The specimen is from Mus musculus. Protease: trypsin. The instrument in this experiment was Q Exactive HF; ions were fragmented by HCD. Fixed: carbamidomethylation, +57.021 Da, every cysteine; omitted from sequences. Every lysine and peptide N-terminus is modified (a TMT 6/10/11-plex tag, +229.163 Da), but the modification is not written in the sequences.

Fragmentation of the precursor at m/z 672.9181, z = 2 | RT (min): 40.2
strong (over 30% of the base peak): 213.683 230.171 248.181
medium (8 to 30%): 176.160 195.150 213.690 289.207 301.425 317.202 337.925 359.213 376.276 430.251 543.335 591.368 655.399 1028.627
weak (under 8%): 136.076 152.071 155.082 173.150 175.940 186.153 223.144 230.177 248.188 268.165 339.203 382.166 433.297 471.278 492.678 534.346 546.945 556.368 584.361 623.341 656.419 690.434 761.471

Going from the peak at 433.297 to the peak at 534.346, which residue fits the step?
The interval measures 101.049 and matches threonine (T), residue mass 101.048.

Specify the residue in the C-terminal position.
Lysine (K).

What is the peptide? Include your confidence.
SPGLAVGTGK
Confidence in the match: 0.99

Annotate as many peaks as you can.
| m/z | ion |
|---|---|
| 230.171 | intact tag |
| 268.165 | internal PGL |
| 289.207 | a1 |
| 317.202 | b1 |
| 339.203 | internal PGLA |
| 376.276 | y1 |
| 433.297 | y2 |
| 471.278 | b3 |
| 534.346 | y3 |
| 556.368 | a4 |
| 584.361 | b4 |
| 591.368 | y4 |
| 655.399 | b5 |
| 690.434 | y5 |
| 761.471 | y6 |
| 1028.627 | y9 |

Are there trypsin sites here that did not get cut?
There are none.